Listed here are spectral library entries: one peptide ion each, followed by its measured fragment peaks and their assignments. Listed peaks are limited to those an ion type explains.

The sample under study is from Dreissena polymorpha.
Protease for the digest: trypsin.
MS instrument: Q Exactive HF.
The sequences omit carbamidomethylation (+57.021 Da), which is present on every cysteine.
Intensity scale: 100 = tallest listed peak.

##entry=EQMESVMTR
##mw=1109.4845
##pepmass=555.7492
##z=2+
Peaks
- 84.045 [56] "imm. E-H2O"
- 101.071 [13] "imm. Q"
- 102.055 [49] "a(1)"
- 104.053 [65] "imm. M"
- 112.087 [12] "imm. R-NH3"
- 175.119 [62] "y(1)"
- 240.097 [59] "b(2)-H2O"
- 258.107 [10] "b(2)"
- 371.138 [23] "b(3)-H2O"
- 390.182 [18] "y(3)-NH3"
- 407.208 [41] "y(3)"
- 506.275 [10] "y(4)"
- 593.307 [95] "y(5)"
- 704.338 [12] "y(6)-H2O"
- 722.346 [73] "y(6)"
- 853.392 [100] "y(7)"
//
Match confidence: almost certain, 99%